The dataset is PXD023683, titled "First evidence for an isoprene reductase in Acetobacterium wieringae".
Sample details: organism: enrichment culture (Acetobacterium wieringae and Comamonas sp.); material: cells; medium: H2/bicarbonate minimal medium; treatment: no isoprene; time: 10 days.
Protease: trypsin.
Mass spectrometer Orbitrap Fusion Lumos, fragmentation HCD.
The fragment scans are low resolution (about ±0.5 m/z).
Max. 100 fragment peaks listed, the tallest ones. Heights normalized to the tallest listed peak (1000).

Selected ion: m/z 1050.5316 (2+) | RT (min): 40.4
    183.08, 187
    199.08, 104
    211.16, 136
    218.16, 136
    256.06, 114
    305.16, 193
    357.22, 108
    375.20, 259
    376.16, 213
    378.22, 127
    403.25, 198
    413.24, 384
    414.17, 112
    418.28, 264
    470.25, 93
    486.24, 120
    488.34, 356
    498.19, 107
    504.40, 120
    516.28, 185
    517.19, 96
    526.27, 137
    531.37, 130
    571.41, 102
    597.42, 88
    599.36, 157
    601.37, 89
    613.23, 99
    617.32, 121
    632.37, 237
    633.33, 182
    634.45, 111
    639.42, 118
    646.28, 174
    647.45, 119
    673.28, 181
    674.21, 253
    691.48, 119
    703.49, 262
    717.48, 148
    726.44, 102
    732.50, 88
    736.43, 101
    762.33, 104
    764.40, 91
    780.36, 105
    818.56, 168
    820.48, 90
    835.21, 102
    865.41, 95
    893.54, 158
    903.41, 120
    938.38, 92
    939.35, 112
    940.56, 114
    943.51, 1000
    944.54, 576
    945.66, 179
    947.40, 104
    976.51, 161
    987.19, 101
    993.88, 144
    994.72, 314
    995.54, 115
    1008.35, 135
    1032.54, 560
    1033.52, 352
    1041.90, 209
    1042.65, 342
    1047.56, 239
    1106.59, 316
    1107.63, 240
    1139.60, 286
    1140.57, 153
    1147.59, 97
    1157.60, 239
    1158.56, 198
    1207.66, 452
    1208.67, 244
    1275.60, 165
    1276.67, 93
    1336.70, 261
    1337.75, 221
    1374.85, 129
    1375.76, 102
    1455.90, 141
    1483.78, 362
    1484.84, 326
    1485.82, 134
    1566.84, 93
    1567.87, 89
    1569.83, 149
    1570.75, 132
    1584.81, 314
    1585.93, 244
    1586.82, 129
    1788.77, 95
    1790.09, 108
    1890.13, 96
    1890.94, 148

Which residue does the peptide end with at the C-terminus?
Lysine, symbol K.

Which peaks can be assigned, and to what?
218.16 y2 +AK
305.16 y3 +S
418.28 y4 +L
531.37 y5 +I
646.28 y6 +D
717.48 y7 +A
943.51 y9 +PE
1106.59 y10 +Y
1207.66 y11 +T
1336.70 y12 +E
1483.78 y13 +F
1584.81 y14 +T
1788.77 y16 +GF
211.16 b2 +LP
516.28 b5 +TGF
617.32 b6 +T
764.40 b7 +F
893.54 b8 +E
1157.60 b10 +TY
1569.83 b14
1566.84 y14-18
599.36 b6-18
976.51 b9-18
1139.60 b10-18
488.34 a5
736.43 a7
865.41 a8
944.54 y9 isotope
1107.63 y10 isotope
1140.57 b10-18 isotope
1158.56 b10 isotope
1208.67 y11 isotope
1337.75 y12 isotope
1484.84 y13 isotope
1567.87 y14-18 isotope
1570.75 b14 isotope
1585.93 y14 isotope

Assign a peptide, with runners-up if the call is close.
LPTGFTFETYPEADILSAK
Match probability: 99%

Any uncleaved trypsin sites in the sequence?
None present.

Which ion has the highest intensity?
m/z 943.51 is y9: the last 9 residues (PEADILSAK), charge 1+.